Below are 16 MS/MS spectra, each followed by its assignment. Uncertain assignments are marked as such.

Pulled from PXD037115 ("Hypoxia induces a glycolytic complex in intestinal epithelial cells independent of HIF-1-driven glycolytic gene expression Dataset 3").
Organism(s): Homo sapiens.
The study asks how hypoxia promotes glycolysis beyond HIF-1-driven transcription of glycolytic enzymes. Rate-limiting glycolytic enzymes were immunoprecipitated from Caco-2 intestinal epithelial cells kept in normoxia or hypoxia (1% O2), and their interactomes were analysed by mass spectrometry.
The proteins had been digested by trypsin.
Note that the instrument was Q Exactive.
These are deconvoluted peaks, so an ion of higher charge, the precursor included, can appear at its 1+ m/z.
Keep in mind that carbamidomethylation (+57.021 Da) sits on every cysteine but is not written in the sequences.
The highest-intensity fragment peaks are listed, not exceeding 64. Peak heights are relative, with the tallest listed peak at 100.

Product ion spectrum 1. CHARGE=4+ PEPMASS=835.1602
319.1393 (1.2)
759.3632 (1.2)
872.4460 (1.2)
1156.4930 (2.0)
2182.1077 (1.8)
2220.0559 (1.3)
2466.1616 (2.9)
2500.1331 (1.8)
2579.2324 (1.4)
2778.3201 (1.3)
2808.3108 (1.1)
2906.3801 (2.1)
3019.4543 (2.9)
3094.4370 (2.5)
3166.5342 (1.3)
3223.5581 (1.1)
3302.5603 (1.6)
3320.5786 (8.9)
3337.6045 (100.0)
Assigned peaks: parent (3337.60), b23 (2466.16), y28 (3019.45), b29 (3094.44), y27 (2906.38), b10 (1156.49), y21 (2182.11), b24 (2579.23), y29 (3166.53), y26 (2778.32), y7 (759.36), b3 (319.14), y8 (872.45), y30 (3223.56), b26 (2808.31)
Sequence: NGFIQSLKDDPSQSANVLGEAQKLNDSQAPK with a potassium ion in place of a proton (+37.956 Da); the site is not settled
Confidence: tentative
Alternatives: n/a

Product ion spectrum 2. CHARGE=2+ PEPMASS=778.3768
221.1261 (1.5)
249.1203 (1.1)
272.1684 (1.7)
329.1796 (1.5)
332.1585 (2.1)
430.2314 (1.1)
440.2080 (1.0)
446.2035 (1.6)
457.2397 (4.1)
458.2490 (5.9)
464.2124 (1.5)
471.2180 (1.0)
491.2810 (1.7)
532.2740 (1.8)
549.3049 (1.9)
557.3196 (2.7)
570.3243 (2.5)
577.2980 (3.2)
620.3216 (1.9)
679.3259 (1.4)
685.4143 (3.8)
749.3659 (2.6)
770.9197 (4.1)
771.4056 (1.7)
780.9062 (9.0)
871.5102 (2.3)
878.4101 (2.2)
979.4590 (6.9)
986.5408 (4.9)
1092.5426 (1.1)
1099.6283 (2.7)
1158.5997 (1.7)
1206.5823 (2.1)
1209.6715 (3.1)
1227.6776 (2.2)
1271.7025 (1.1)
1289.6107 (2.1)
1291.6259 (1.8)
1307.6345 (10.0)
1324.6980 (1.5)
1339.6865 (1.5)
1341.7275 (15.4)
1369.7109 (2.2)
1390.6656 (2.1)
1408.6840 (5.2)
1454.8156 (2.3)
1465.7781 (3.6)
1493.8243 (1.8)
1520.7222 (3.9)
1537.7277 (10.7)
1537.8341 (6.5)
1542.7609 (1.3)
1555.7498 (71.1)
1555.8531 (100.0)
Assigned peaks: parent (1555.75), y11 (1307.63), y8 (979.46), y12 (1408.68), b5 (577.30), y6 (749.37), y7 (878.41), y11-H2O (1289.61), y12-H2O (1390.67), y10 (1206.58), b3-H2O (332.16), y5 (620.32), a5 (549.30), y4 (491.28), b4-H2O (446.20), a2 (221.13), b4 (464.21), y9 (1092.54), b2 (249.12)
Sequence: FTTNLTEEEEKSK
Confidence: fairly confident
Alternatives: n/a
Source protein: Myosin-9 (MYH9, P35579) | Stretches of unproven order: E10-K13

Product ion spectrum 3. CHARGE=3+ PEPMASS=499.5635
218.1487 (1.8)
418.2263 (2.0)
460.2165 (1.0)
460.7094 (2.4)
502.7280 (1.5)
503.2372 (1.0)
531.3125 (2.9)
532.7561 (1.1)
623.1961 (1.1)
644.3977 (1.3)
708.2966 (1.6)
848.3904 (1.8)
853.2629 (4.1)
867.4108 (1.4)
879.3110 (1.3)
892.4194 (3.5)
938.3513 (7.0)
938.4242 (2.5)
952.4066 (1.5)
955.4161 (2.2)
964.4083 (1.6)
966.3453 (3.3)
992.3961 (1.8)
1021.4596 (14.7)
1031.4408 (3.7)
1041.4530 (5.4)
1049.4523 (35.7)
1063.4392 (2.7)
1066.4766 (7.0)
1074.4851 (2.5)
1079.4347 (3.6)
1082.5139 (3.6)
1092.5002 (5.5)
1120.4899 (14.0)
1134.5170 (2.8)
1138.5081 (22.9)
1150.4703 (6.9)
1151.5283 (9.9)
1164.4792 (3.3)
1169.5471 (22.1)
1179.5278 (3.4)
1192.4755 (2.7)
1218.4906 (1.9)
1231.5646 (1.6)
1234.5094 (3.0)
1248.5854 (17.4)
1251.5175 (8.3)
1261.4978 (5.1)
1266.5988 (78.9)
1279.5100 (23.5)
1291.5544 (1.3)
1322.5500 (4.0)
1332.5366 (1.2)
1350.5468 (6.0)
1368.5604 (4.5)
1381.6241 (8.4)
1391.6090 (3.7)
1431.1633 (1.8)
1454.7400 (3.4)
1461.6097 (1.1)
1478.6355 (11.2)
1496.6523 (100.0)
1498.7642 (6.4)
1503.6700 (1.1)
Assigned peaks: none made
Sequence: none found

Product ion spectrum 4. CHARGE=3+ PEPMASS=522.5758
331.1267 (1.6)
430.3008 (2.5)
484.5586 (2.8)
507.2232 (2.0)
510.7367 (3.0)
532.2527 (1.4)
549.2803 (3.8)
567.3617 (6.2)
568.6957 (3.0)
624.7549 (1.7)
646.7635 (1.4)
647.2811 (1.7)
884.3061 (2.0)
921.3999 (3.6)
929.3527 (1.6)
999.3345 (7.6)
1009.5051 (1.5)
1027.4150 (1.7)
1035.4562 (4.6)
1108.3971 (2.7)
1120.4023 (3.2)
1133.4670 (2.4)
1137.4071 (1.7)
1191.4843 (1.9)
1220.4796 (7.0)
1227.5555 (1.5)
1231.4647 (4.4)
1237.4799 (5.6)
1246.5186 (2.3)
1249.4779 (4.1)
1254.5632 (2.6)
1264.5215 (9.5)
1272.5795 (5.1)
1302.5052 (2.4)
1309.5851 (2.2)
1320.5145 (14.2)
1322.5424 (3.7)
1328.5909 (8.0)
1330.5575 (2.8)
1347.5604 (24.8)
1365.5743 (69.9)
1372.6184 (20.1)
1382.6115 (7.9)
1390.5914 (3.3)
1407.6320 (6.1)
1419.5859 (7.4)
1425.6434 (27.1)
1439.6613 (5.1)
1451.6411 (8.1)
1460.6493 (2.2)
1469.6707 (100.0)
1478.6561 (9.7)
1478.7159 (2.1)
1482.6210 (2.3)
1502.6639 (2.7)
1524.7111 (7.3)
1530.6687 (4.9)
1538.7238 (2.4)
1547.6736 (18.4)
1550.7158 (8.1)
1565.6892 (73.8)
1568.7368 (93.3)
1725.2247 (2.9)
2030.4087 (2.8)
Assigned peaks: parent (1565.69), y11 (1365.57), y11-H2O (1347.56), b11 (1320.51), y12 (1478.66), y10 (1264.52), b8 (999.33), b12 (1419.59), y5 (567.36), y8 (1035.46), b10-H2O (1231.46), b10 (1249.48), b9++ (568.70), y4 (430.30), y9-NH3 (1133.47), b11-H2O (1302.51), y10-H2O (1246.52), y12-H2O (1460.65), b7 (884.31)
Sequence: SLTNDWEDHLAVK plus a potassium ion in place of a proton (+37.956 Da), site not determined
Confidence: fairly confident
Alternatives: n/a

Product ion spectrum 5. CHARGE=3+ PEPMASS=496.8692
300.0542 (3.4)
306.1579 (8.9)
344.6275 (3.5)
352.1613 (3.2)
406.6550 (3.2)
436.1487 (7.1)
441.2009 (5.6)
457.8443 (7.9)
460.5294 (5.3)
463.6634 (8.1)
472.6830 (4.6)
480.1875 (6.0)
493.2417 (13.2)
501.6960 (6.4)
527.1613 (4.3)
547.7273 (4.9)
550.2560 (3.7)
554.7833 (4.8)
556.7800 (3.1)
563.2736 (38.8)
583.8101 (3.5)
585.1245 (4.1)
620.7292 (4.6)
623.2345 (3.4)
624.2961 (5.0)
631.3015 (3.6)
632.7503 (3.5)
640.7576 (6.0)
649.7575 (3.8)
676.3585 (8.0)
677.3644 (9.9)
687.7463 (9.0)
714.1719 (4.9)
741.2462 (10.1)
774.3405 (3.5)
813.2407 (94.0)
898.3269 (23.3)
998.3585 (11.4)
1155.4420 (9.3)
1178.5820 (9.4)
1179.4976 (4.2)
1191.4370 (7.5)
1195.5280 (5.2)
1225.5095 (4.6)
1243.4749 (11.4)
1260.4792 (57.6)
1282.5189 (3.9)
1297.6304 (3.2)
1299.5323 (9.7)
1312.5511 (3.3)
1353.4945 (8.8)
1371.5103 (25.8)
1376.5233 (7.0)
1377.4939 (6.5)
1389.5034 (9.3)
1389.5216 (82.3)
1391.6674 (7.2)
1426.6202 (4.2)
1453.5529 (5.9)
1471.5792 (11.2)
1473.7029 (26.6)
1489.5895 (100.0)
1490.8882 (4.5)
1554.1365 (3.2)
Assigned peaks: b7 (813.24), y11 (1389.52), y10 (1260.48), y4 (563.27), y11-H2O (1371.51), y2 (306.16), y5 (676.36), y7++ (472.68)
Sequence: VECVGDDIAWMR, carrying a calcium ion in place of two protons (+37.947 Da) at an undetermined site
Confidence: fairly confident
Alternatives: n/a
Source protein: Phosphoenolpyruvate carboxykinase [GTP], mitochondrial (PCK2, Q16822)

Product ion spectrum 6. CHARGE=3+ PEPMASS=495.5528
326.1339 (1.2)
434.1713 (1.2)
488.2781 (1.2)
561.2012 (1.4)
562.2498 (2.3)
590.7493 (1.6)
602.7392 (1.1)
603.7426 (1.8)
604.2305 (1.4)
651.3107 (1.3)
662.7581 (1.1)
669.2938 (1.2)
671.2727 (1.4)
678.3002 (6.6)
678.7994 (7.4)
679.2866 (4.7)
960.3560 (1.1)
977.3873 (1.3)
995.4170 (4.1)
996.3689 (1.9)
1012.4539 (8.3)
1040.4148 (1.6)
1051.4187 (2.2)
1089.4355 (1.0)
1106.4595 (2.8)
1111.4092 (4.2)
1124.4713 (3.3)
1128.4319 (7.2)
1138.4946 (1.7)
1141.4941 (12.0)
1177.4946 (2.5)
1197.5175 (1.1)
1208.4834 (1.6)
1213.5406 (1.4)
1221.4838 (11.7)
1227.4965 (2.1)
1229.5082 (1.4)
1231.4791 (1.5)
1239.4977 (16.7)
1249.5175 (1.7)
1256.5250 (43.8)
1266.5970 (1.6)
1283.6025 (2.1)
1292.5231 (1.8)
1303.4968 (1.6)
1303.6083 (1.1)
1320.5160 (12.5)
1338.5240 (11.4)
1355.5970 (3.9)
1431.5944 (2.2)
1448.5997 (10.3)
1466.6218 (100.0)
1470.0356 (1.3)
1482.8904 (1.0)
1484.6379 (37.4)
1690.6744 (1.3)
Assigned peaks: none made
Sequence: not identified

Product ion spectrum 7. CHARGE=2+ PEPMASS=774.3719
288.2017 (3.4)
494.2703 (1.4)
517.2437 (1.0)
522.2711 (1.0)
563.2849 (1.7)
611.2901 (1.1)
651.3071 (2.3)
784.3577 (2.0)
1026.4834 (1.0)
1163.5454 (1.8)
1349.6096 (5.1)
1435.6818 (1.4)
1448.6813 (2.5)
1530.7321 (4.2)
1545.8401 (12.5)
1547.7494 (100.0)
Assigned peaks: parent (1547.75), y11 (1349.61), y2 (288.20), y12 (1448.68), b6 (651.31), y6 (784.36), y9 (1163.55), a5 (494.27), b5 (522.27), y8 (1026.48)
Sequence: VVEGHELHDEDIR
Confidence: fairly confident
Alternatives: n/a
Source protein: Isoleucine--tRNA ligase, cytoplasmic (IARS1, P41252) | Stretches of unproven order: E3-G4, H8-D11, I12-R13

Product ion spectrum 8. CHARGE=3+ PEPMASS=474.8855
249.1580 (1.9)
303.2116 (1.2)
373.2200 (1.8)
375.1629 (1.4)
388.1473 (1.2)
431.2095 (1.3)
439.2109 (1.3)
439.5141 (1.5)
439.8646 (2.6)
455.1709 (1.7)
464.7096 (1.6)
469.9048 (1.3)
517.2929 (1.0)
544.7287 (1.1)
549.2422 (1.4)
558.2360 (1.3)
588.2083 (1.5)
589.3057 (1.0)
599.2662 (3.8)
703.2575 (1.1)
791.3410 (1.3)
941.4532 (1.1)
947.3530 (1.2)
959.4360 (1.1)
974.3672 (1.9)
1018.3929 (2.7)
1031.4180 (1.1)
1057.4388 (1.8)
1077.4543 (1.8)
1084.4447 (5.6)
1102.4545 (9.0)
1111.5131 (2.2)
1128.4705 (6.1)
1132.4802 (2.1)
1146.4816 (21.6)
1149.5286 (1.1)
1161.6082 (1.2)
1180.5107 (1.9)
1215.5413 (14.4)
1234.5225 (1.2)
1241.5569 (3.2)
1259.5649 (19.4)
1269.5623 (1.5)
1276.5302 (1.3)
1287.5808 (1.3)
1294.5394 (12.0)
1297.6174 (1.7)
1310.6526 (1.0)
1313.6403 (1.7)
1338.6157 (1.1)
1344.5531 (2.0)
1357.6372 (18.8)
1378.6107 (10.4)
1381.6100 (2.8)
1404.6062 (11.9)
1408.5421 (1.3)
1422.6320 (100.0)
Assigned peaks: parent (1422.63), y10 (1146.48), y11 (1259.56), y10-H2O (1128.47), y11-H2O (1241.56), a2 (249.16), y9-H2O (1057.44), b11 (1276.53), y2 (303.21), y5 (589.31)
Sequence: YLAEFATGNDRK, carrying a potassium ion in place of a proton (+37.956 Da) at an undetermined site
Confidence: doubtful
Alternatives: n/a

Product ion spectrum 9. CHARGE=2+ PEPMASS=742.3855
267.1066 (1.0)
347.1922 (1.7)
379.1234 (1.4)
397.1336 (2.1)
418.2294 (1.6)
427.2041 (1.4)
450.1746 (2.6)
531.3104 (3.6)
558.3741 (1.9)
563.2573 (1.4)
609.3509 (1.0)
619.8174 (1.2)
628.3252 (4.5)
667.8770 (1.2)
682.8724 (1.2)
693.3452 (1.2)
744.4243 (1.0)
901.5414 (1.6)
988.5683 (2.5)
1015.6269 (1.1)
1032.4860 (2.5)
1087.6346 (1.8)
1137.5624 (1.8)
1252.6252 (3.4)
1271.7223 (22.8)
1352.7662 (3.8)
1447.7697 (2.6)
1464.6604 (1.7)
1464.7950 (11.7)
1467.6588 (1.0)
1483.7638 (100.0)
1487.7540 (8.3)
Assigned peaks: parent (1483.76), y12 (1271.72), internal PSVSKE (628.33), y5 (531.31), y9 (988.57), b4 (397.13), y10 (1087.63), b11 (1137.56), y3 (347.19), y4 (418.23), y8 (901.54), b4-H2O (379.12)
Sequence: D(-18.01)DPSVSKEILAEAK
Confidence: tentative
Alternatives: DD(-18.01)PSVSKEILAEAK (tentative)
Positional isomers that this scan does not fully resolve.
Source protein: Immunoglobulin G-binding protein A (spa, P38507)

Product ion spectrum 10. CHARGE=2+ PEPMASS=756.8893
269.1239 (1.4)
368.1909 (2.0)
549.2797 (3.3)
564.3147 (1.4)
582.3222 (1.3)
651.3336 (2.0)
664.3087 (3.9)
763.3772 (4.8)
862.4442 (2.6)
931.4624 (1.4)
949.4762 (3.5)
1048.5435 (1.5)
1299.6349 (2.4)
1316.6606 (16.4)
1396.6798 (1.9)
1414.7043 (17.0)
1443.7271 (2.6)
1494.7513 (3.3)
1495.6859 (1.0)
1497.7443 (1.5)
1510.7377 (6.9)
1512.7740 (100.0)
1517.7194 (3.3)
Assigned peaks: parent (1512.77), y12 (1316.66), y6 (763.38), y5 (664.31), y8 (949.48), y4 (549.28), y7 (862.44), y12-NH3 (1299.63), internal T(-18.01)ANV (368.19), y13-NH3 (1396.68), y9 (1048.54), b6 (564.31), y8-H2O (931.46), internal T(-18.01)AN (269.12)
Sequence: VPT(-18.01)ANVSVVDLTCR
Confidence: fairly confident
Alternatives: n/a
Source protein: Glyceraldehyde-3-phosphate dehydrogenase (GAPDH, P04406) | Stretches of unproven order: V1-P2, T3-N5, L11-R14

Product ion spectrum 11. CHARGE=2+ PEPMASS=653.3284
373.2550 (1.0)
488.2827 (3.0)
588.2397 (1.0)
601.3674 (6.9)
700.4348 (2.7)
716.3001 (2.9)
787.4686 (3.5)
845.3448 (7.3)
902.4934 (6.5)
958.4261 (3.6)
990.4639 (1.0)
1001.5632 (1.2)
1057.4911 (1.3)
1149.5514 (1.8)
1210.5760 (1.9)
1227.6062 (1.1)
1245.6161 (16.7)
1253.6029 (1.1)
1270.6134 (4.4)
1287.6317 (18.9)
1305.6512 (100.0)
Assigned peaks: parent (1305.65)
Sequence: YLGYLEQLLR + a calcium ion in place of two protons (+37.947 Da) (site open)
Confidence: tentative
Alternatives: n/a

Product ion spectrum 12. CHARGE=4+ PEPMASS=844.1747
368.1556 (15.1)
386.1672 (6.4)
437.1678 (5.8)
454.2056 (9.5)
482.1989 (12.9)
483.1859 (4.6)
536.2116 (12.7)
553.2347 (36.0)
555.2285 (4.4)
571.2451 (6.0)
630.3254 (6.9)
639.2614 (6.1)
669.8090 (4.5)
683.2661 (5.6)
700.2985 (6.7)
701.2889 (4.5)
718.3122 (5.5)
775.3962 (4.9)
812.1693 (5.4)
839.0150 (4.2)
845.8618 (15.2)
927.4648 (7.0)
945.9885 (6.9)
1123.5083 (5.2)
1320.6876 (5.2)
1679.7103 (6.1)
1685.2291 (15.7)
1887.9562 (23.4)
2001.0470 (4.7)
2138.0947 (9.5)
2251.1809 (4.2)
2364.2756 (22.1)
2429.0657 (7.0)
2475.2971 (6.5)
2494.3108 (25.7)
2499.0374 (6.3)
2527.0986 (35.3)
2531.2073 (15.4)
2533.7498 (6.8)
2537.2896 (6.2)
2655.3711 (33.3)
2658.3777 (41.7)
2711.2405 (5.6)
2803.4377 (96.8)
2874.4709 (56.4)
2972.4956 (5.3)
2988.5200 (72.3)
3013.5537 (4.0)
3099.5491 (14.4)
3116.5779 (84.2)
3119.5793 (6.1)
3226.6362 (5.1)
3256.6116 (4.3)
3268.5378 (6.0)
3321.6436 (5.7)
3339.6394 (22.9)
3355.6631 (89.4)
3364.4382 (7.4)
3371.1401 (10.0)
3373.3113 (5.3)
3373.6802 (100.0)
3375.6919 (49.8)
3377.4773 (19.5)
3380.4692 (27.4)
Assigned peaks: parent (3373.68), y23 (2803.44), y26 (3116.58), y25 (2988.52), y24 (2874.47), b5-H2O (553.23), y16 (1887.96), y20 (2364.28), b3-H2O (368.16), y26-NH3 (3099.55), b4-H2O (482.20), y18 (2138.09), b6-H2O (700.30), y21-H2O (2475.30), b3 (386.17), b5 (571.25), b6 (718.31), y11 (1320.69), b9 (1123.51), y27-H2O (3226.64), y17 (2001.05), b4-NH3 (483.19), b6-NH3 (701.29), y19 (2251.18)
Sequence: EQQNAFYEILHLPNLNEEQRN(+0.98)GFIQSLK
Confidence: leaning
Alternatives: EQQNAFYEILHLPNLNEEQRNGFIQ(+0.98)SLK (doubtful); EQQNAFYEILHLPNLNEEQ(+0.98)RNGFIQSLK (doubtful)
Positional isomers that this scan does not fully resolve.
Source protein: Immunoglobulin G-binding protein A (spa, P38507)

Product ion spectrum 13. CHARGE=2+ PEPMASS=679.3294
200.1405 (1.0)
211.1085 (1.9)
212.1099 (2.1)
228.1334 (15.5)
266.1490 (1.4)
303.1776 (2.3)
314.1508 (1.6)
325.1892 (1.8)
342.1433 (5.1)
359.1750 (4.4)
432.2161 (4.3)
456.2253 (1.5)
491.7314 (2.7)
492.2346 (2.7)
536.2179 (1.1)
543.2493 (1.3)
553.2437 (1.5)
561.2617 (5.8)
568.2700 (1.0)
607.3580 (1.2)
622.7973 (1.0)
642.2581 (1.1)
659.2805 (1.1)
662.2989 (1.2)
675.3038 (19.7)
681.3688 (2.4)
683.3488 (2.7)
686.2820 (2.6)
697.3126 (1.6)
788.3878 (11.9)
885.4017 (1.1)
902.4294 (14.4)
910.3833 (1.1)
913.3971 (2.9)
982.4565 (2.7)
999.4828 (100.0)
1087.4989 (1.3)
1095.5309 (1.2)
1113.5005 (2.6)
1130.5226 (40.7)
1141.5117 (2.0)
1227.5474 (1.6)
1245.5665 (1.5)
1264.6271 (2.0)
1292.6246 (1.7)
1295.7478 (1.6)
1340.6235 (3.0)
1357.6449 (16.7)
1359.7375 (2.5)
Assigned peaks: y8 (999.48), y9 (1130.52), y5 (675.30), parent (1357.64), b2 (228.13), y7 (902.43), y6 (788.39), y4 (561.26), b3-NH3 (342.14), b3 (359.18), y3 (432.22), y8-NH3++ isotope (492.23), y8-NH3 (982.46), b6 (683.35), y8-NH3++ (491.73), y9-NH3 (1113.50), y2 (303.18), b2-NH3 (211.11), internal PNLNEE (697.31), y10-NH3 (1227.55), b4 (456.23), b5-NH3 (553.24), y4-H2O (543.25), y7-NH3 (885.40), a2 (200.14), internal PNLNE (568.27)
Sequence: LNMPNLNEEQR
Confidence: confident
Alternatives: n/a
Source protein: Immunoglobulin G-binding protein A (spa, P38507) | Stretches of unproven order: L1-N2, Q10-R11

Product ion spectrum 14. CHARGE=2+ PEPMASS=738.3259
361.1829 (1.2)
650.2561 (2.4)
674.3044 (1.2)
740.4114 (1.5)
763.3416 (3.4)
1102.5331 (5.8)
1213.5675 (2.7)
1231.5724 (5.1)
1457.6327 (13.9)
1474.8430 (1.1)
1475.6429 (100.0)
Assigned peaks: parent (1475.64), y9 (1102.53), y10 (1231.57), y6 (763.34), y10-H2O (1213.57), y5 (650.26), y3 (361.18)
Sequence: EDEPNKICEADR
Confidence: fairly confident
Alternatives: n/a
Source protein: Exportin-2 (CSE1L, P55060) | Stretches of unproven order: E1-D2, P4-K6, C8-E9, A10-R12

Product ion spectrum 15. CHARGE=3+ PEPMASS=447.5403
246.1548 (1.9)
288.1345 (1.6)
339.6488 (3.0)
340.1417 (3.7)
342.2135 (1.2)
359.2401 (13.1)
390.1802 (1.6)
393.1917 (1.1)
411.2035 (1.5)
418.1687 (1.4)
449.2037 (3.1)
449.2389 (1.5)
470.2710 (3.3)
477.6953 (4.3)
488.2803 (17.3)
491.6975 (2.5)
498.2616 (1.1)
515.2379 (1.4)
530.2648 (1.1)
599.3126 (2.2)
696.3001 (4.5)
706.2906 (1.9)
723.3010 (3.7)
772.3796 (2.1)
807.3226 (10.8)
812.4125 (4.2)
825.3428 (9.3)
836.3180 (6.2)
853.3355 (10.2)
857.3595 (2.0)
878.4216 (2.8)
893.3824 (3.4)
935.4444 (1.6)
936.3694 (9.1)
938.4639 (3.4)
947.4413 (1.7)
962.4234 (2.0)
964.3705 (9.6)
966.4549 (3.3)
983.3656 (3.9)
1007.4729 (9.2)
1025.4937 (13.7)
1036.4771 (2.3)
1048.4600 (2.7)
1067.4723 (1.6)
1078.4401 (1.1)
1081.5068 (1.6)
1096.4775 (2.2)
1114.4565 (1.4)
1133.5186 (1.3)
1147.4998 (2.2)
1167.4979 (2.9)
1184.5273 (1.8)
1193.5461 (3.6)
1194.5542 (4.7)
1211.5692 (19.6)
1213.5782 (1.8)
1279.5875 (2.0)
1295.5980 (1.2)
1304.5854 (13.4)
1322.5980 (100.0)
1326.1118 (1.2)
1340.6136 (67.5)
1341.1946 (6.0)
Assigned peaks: parent (1340.61), y10 (1211.57), y4 (488.28), y9 (1025.49), y3 (359.24), b7 (853.34), b8-H2O (964.37), a7 (825.34), y9-H2O (1007.47), y10-NH3 (1194.55), y10-H2O (1193.55), y8 (938.46), y4-H2O (470.27), y2 (246.15), a2 (288.13), y3-NH3 (342.21)
Sequence: EWSGLLEELAR, carrying a calcium ion in place of two protons (+37.947 Da) at an undetermined site
Confidence: fairly confident
Alternatives: n/a
Source protein: ATP-dependent 6-phosphofructokinase, platelet type (PFKP, Q01813)

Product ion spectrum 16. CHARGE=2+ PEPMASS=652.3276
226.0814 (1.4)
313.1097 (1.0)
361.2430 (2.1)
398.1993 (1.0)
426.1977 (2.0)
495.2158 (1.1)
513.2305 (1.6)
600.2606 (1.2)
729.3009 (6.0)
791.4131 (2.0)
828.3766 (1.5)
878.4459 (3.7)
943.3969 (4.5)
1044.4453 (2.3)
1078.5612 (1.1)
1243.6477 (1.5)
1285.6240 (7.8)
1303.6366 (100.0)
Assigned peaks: parent (1303.64), b7 (729.30), b9 (943.40), y8 (878.45), b10 (1044.45), y3 (361.24), b4 (426.20), y7 (791.41), b5 (513.23), b8 (828.38), b2 (226.08), b6 (600.26), y10 (1078.56), b5-H2O (495.22), b3 (313.11), a4 (398.20)
Sequence: QD(-18.01)SLSSEVDTLK
Confidence: fairly confident
Alternatives: n/a
Source protein: Golgin subfamily A member 3 (GOLGA3, Q08378) | Stretches of unproven order: Q1-D2, L11-K12